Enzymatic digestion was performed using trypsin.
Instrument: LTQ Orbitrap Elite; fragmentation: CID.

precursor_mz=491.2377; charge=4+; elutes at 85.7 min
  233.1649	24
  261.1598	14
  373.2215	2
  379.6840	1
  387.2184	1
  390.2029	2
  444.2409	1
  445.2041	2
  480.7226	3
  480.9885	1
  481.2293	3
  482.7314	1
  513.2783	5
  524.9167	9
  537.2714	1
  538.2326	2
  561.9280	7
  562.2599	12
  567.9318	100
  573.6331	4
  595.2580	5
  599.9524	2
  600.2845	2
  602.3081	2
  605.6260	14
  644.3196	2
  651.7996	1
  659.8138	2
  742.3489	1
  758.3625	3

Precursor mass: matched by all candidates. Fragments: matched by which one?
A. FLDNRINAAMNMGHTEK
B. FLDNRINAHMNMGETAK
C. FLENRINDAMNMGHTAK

Result: C, FLENRINDAMNMGHTAK. Matched ions (b and y): 3 for A, 3 for B and 18 for C.

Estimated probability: 99%
Peak labels:
ion	m/z
y5	513.28
y6	644.32
y7	758.36
y7^2	379.68
y8^2	445.20
y9^2	480.72
y10^2	538.23
y11^2	595.26
y12^2	651.80
y14^3	524.92
y15^3	567.93
y16^3	605.63
b2	261.16
b3	390.20
b6^2	387.22
b7^2	444.24
b9^2	537.27
b11^2	659.81
a2	233.16